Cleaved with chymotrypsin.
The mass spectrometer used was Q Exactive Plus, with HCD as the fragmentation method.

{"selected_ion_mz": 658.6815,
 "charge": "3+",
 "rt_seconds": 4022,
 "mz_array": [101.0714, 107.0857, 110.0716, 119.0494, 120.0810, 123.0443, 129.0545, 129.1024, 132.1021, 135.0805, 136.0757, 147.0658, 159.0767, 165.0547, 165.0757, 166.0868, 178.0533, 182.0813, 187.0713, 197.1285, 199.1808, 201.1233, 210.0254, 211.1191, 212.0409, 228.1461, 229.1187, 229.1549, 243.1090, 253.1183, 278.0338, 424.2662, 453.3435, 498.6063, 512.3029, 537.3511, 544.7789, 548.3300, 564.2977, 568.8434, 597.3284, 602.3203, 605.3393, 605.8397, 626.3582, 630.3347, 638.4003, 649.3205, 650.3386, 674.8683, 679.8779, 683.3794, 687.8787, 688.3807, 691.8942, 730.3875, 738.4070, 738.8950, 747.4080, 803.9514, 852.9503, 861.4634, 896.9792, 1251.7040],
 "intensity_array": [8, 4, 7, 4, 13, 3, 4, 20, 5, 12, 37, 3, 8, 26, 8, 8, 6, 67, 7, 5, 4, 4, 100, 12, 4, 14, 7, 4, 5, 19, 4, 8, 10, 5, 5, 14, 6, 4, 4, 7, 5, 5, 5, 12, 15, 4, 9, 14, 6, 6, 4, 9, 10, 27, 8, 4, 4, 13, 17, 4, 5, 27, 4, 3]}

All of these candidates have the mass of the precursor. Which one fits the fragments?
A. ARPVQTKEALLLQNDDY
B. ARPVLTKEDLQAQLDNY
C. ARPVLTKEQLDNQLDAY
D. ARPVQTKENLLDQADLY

C, which is ARPVLTKEQLDNQLDAY.

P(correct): 0.99
Peak annotations:
101.0714  imm. Q
136.0757  imm. Y
159.0767  internal DA-CO
182.0813  y1
187.0713  internal DA
197.1285  internal PV
201.1233  internal LD-CO
211.1191  b2-NH3
228.1461  b2
229.1187  internal LD
243.1090  internal NQ
253.1183  y2
424.2662  b4
512.3029  b9++
537.3511  b5
568.8434  b10++
626.3582  b11++
638.4003  b6
674.8683  b12-NH3++
683.3794  b12++
738.4070  b13-H2O++
738.8950  b13-NH3++
747.4080  b13++
803.9514  b14++
852.9503  b15-NH3++
861.4634  b15++
896.9792  b16++
1251.7040  b11